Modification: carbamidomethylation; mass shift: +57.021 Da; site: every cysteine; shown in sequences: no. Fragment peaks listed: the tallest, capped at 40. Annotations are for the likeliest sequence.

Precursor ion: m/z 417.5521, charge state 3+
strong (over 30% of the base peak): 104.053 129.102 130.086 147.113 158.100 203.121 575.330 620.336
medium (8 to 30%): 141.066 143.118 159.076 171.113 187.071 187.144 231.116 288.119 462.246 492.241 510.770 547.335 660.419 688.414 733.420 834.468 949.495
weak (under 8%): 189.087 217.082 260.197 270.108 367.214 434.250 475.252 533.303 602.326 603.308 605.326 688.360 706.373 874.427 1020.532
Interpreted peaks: y1 +K at 147.113 | y4 +RTE at 533.303 | y5 +S at 620.336 | y6 +I at 733.420 | y6^2 at 367.214 | y7 +T at 834.468 | y8 +D at 949.495 | y8^2 at 475.252 | y9 +A at 1020.532 | y9^2 at 510.770 | b2 +MV at 231.116 | y1-H2O at 129.102 | y1-NH3 at 130.086 | y5-H2O at 602.326 | y5-NH3 at 603.308 | a2 at 203.121 | internal-VA-CO at 143.118 | internal-AD-CO at 159.076 | internal-VA at 171.113 | internal-AD at 187.071 | internal-DT-CO at 189.087 | internal-DT at 217.082 | internal-ADT-H2O at 270.108 | internal-ADT at 288.119 | M immonium at 104.053
Proposed peptide: MVADTISRTEK
Assignment confidence: firm
Modifications: none
Theoretical neutral mass: 1249.6336 Da
Share of listed intensity explained: 66%
Cleavages seen: 7 of 10
Species: Mus musculus
Neutral mass: 1249.634 Da
Order taken from the database: M1-V2, R8-E10

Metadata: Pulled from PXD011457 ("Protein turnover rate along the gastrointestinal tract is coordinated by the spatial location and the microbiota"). Species: Mus musculus. Proteolytic enzyme: trypsin. Fragmentation = HCD.